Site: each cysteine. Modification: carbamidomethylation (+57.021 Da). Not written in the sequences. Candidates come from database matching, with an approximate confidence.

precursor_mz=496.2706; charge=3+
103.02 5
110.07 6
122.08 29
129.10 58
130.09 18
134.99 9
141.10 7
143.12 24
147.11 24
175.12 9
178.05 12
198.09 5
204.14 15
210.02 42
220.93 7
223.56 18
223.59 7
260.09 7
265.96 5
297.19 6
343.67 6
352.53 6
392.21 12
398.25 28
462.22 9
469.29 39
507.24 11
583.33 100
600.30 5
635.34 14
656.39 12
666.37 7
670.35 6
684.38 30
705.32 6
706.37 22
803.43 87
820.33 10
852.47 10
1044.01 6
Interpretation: RQLANTPAKDSTGK
P(correct): 0.99
Bonds covered: 10 of 13 | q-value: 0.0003 | Protein: Heat shock protein 26 (HSP26, P15992) | Position in protein: 37-50 | Order taken from the database: R1-L3, S11-T12
Fragment annotation: y1 (147.11) | y2 (204.14) | y4 (392.21) | y5 (507.24) | y6 (635.34) | y7 (706.37) | y8 (803.43) | b3 (398.25) | b4 (469.29) | b5 (583.33) | b6 (684.38) | b8 (852.47) | y1-H2O (129.10) | y1-NH3 (130.09) | b6-H2O (666.37) | a6 (656.39) | internal PAK (297.19) | internal PAKDST (600.30)

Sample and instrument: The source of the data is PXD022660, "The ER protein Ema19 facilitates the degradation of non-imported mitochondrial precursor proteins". The study's record names Chlamydomonas reinhardtii and Saccharomyces cerevisiae. Sample details: material: cell lysate; medium: full medium with 2% glucose; extract: GFP-Trap co-immunoprecipitation, on-bead tryptic digest. The protease here was trypsin. Mass spectrometer: Q Exactive HF. Note that fragments of known charge are reported as if singly charged.